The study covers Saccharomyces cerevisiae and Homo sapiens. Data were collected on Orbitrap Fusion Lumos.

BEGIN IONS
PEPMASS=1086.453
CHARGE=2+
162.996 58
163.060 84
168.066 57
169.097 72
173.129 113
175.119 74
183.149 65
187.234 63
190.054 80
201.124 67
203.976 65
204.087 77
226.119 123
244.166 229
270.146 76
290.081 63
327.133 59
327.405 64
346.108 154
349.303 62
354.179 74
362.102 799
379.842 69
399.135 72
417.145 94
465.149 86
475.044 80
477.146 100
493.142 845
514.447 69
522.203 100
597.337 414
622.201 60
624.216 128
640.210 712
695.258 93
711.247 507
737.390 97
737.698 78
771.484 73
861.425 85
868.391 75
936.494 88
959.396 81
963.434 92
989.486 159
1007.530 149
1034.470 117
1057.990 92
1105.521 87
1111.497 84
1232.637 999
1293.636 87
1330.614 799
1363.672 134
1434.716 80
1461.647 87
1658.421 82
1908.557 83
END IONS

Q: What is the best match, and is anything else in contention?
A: [Acetyl]-M[Oxidation]DGMFAMPGAAAGAAS[Phospho]PQQPK
Reliability: probable, 90%
Also possible: [Acetyl]-MDGM[Oxidation]FAMPGAAAGAAS[Phospho]PQQPK [unlikely, 10%]
These differ only in where the modification sits.

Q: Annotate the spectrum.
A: y2 (244.17), y5 (597.34), y9 (963.43), y10 (1034.47), y14 (1330.61), y15 (1461.65), b1 (190.05), b3 (362.10), b4 (493.14), b5 (640.21), b6 (711.25), y7-H3PO4 (737.39), y10-H3PO4 (936.49), y11-H3PO4 (1007.53), y14-H3PO4 (1232.64), y15-H3PO4 (1363.67), y16-H3PO4 (1434.72), b5-H2O (622.20), a4 (465.15), PQ internal (226.12), PQQ internal (354.18)

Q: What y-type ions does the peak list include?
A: y2, y5, y9, y10, y14 and y15.

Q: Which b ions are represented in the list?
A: b1, b3, b4, b5 and b6.